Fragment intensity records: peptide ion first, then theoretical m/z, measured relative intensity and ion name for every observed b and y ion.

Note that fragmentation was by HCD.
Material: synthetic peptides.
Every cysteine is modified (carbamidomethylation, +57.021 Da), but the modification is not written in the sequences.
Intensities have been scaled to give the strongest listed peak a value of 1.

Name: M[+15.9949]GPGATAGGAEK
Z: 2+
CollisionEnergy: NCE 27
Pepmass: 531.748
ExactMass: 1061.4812
peaks:
- [147.113, 0.040, "y1"]
- [205.064, 0.310, "b2"]
- [276.155, 0.030, "y2"]
- [302.117, 0.030, "b3"]
- [347.193, 0.010, "y3"]
- [359.138, 0.060, "b4"]
- [404.214, 0.030, "y4"]
- [429.719, 1.000, "y10 2+"]
- [430.175, 0.070, "b5"]
- [458.230, 0.060, "y11 2+"]
- [461.235, 0.110, "y5"]
- [531.223, 0.030, "b6"]
- [602.260, 0.010, "b7"]
- [633.320, 0.380, "y7"]
- [704.357, 0.170, "y8"]
- [761.379, 0.150, "y9"]
- [787.340, 0.010, "b10"]
- [858.432, 0.450, "y10"]
- [915.453, 0.180, "y11"]

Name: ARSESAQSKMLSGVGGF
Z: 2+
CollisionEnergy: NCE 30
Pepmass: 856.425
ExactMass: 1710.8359
peaks:
- [166.086, 0.333, "y1"]
- [223.108, 0.111, "y2"]
- [280.129, 0.444, "y3"]
- [379.198, 0.222, "y4"]
- [436.219, 0.111, "y5"]
- [444.220, 0.222, "b4"]
- [523.251, 0.444, "y6"]
- [531.252, 0.222, "b5"]
- [538.761, 0.333, "b10 2+"]
- [595.303, 0.222, "b11 2+"]
- [602.289, 0.333, "b6"]
- [636.335, 0.222, "y7"]
- [638.819, 0.111, "b12 2+"]
- [667.330, 0.222, "b13 2+"]
- [716.864, 0.444, "b14 2+"]
- [730.348, 1.000, "b7"]
- [745.375, 0.222, "b15 2+"]
- [773.886, 0.222, "b16 2+"]
- [817.380, 0.556, "b8"]
- [945.475, 0.556, "b9"]
- [1076.515, 0.444, "b10"]
- [1189.599, 0.444, "b11"]
- [1276.631, 0.222, "b12"]

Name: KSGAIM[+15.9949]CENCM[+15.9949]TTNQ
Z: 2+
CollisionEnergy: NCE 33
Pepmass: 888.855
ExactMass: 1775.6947
peaks:
- [147.076, 0.590, "y1"]
- [216.134, 0.090, "b2"]
- [261.119, 1.000, "y2"]
- [273.156, 0.050, "b3"]
- [344.193, 0.220, "b4"]
- [362.167, 0.230, "y3"]
- [457.277, 0.630, "b5"]
- [463.215, 0.110, "y4"]
- [504.218, 0.060, "b9 2+"]
- [584.233, 0.200, "b10 2+"]
- [604.312, 0.340, "b6"]
- [610.250, 0.040, "y5"]
- [657.751, 0.070, "b11 2+"]
- [708.275, 0.040, "b12 2+"]
- [758.799, 0.020, "b13 2+"]
- [764.343, 0.130, "b7"]
- [815.820, 0.040, "b14 2+"]
- [893.386, 0.210, "b8"]
- [1007.428, 0.280, "b9"]
- [1167.459, 0.130, "b10"]
- [1314.495, 0.090, "b11"]
- [1415.542, 0.040, "b12"]

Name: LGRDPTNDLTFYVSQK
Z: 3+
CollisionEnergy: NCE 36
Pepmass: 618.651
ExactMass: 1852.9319
peaks:
- [147.113, 0.130, "y1"]
- [171.113, 0.050, "b2"]
- [221.624, 0.020, "b4 2+"]
- [275.171, 0.110, "y2"]
- [320.674, 0.020, "b6 2+"]
- [327.214, 0.060, "b3"]
- [362.203, 0.590, "y3"]
- [377.696, 0.060, "b7 2+"]
- [435.209, 0.310, "b8 2+"]
- [442.241, 0.290, "b4"]
- [461.272, 0.320, "y4"]
- [491.751, 0.010, "b9 2+"]
- [539.294, 0.010, "b5"]
- [542.275, 0.020, "b10 2+"]
- [624.335, 0.440, "y5"]
- [640.341, 0.130, "b6"]
- [754.384, 0.150, "b7"]
- [771.404, 0.370, "y6"]
- [854.420, 0.020, "b15 2+"]
- [869.411, 1.000, "b8"]
- [872.451, 0.410, "y7"]
- [982.495, 0.090, "b9"]
- [985.535, 0.020, "y8"]
- [1083.543, 0.040, "b10"]
- [1100.562, 0.010, "y9"]
- [1230.611, 0.010, "b11"]

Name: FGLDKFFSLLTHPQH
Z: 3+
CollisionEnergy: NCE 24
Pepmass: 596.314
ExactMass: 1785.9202
peaks:
- [156.077, 0.690, "y1"]
- [205.097, 0.210, "b2"]
- [259.627, 0.170, "y4 2+"]
- [284.135, 0.040, "y2"]
- [310.151, 0.280, "y5 2+"]
- [318.181, 0.070, "b3"]
- [366.693, 0.350, "y6 2+"]
- [381.188, 0.840, "y3"]
- [423.235, 0.160, "y7 2+"]
- [433.208, 0.170, "b4"]
- [466.751, 0.100, "y8 2+"]
- [471.740, 0.090, "b8 2+"]
- [518.247, 0.390, "y4"]
- [528.282, 0.460, "b9 2+"]
- [540.285, 0.100, "y9 2+"]
- [561.303, 0.070, "b5"]
- [584.824, 0.150, "b10 2+"]
- [613.819, 0.240, "y10 2+"]
- [619.295, 1.000, "y5"]
- [635.348, 0.160, "b11 2+"]
- [677.867, 0.260, "y11 2+"]
- [703.877, 0.330, "b12 2+"]
- [708.372, 0.100, "b6"]
- [732.379, 0.430, "y6"]
- [735.380, 0.370, "y12 2+"]
- [791.922, 0.170, "y13 2+"]
- [816.433, 0.800, "b14 2+"]
- [820.433, 0.360, "y14 2+"]
- [845.463, 0.090, "y7"]
- [855.440, 0.110, "b7"]
- [932.495, 0.110, "y8"]
- [942.472, 0.280, "b8"]
- [1055.556, 0.410, "b9"]
- [1168.640, 0.100, "b10"]
- [1269.688, 0.130, "b11"]

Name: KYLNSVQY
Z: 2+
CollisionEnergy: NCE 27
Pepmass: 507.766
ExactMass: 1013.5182
peaks:
- [182.081, 1.000, "y1"]
- [292.166, 0.040, "b2"]
- [303.666, 0.050, "b5 2+"]
- [310.140, 0.320, "y2"]
- [353.200, 0.050, "b6 2+"]
- [405.250, 0.120, "b3"]
- [519.293, 0.090, "b4"]
- [606.325, 0.670, "b5"]
- [705.393, 0.870, "b6"]
- [833.452, 0.670, "b7"]

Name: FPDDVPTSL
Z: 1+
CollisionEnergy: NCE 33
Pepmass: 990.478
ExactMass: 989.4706
peaks:
- [132.102, 0.010, "y1"]
- [219.134, 0.130, "y2"]
- [245.128, 0.100, "b2"]
- [320.182, 0.100, "y3"]
- [360.155, 0.100, "b3"]
- [417.234, 0.750, "y4"]
- [475.182, 1.000, "b4"]
- [516.303, 0.050, "y5"]
- [574.251, 0.350, "b5"]
- [671.304, 0.020, "b6"]
- [772.351, 0.010, "b7"]
- [843.409, 0.020, "y8"]

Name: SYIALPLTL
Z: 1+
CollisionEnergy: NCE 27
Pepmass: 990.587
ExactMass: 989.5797
peaks:
- [233.150, 0.070, "y2"]
- [251.103, 0.030, "b2"]
- [346.234, 0.010, "y3"]
- [364.187, 0.160, "b3"]
- [435.224, 0.550, "b4"]
- [443.286, 1.000, "y4"]
- [548.308, 0.240, "b5"]
- [556.370, 0.110, "y5"]
- [645.361, 0.070, "b6"]
- [758.445, 0.040, "b7"]
- [859.492, 0.050, "b8"]

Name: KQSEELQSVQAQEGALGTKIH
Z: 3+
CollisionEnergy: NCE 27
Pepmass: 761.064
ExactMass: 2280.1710
peaks:
- [156.077, 1.000, "y1"]
- [269.161, 0.133, "y2"]
- [463.259, 0.067, "y9 2+"]
- [465.730, 0.133, "b8 2+"]
- [515.264, 0.067, "b9 2+"]
- [555.325, 0.400, "y5"]
- [562.807, 0.133, "y11 2+"]
- [579.293, 0.133, "b10 2+"]
- [602.278, 0.133, "b5"]
- [614.812, 0.267, "b11 2+"]
- [626.836, 0.133, "y12 2+"]
- [668.409, 0.267, "y6"]
- [715.362, 0.267, "b6"]
- [719.886, 0.133, "y14 2+"]
- [739.446, 0.067, "y7"]
- [743.363, 0.200, "b13 2+"]
- [783.915, 0.067, "y15 2+"]
- [796.468, 0.533, "y8"]
- [843.421, 0.200, "b7"]
- [925.510, 0.333, "y9"]
- [930.453, 0.200, "b8"]
- [1013.016, 0.200, "y19 2+"]
- [1029.521, 0.333, "b9"]
- [1053.569, 0.200, "y10"]
- [1063.558, 0.200, "b20 2+"]
- [1124.606, 0.267, "y11"]
- [1157.580, 0.133, "b10"]
- [1228.617, 0.067, "b11"]
- [1252.664, 0.133, "y12"]